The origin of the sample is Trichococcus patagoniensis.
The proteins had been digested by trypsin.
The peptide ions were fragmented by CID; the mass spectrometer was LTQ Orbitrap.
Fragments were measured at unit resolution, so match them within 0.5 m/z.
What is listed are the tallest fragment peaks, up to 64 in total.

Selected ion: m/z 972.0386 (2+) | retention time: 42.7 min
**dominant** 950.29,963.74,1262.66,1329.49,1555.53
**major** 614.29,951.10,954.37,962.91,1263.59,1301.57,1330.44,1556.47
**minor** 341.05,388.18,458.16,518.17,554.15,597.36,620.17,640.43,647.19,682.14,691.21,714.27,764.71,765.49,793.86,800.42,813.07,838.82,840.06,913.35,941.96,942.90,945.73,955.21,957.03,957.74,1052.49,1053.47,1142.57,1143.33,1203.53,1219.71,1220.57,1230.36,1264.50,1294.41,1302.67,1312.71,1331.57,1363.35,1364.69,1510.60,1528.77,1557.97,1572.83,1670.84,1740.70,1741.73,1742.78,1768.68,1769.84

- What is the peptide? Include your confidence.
  1) GIMNFTPIRLSVPENVR | 99%

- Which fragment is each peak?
  - 963.74: parent-NH3²⁺
- 1329.49: b12
- 1555.53: b14
- 1330.44: b12+i
- 1556.47: b14+i
- 614.29: y5
- 962.91: parent-H2O²⁺
- 1768.68: b16
- 913.35: y8
- 388.18: y3
- 1510.60: y13-NH3
- 1052.49: y9-NH3
- 1769.84: b16+i
- 1230.36: b11
- 800.42: y7
- 691.21: y12²⁺
- 1143.33: b10
- 640.43: y11²⁺
- 1053.47: y9-NH3+i
- 647.19: b6-NH3

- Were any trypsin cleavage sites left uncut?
  The count is 1, after R9.